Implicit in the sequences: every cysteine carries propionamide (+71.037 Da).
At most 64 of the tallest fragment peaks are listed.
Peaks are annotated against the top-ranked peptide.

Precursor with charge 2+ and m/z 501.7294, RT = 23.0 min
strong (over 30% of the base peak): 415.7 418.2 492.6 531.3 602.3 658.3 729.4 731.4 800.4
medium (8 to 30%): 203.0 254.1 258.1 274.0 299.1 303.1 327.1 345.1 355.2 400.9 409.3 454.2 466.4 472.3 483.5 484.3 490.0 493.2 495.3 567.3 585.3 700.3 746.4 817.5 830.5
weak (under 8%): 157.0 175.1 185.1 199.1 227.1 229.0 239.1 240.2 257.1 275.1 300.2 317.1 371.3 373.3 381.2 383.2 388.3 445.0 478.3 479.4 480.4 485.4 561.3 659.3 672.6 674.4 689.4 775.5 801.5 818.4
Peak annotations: y3 (381.2) | y4 (495.3) | y5 (658.3) | y6 (729.4) | y7 (800.4) | y7²⁺ (400.9) | b2 (203.0) | b3 (274.0) | b4 (345.1) | y4-NH3 (478.3) | b2-H2O (185.1) | b4-H2O (327.1) | a2 (175.1) | a4 (317.1) | precursor-H2O²⁺ (492.6) | y5 isotope (659.3) | y7 isotope (801.5)
Peptide call: SDAAYNSFK
P(correct): 98%
Runners-up: none close
Error: -1.2 ppm
Intensity explained: 40%
Bond coverage: 5 of 8
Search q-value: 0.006
Precursor neutral mass: 1001.444 Da
Order taken from the database: S1-D2, S7-K9

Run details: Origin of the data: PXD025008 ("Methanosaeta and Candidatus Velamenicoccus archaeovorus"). Sample details: run type: fraction series; organism: Methanosaeta and Candidatus Velamenicoccus archaeovorus (enrichment culture); material: cells; medium: methanogenic medium with limonene as carbon source; extract: 10 000 S pellet (10kS cells); fraction: gel slice 10. Digestion: trypsin. The mass spectrometer used was LTQ Orbitrap Velos, with CID as the fragmentation method. MS2 resolution: low (0.5 m/z tolerance).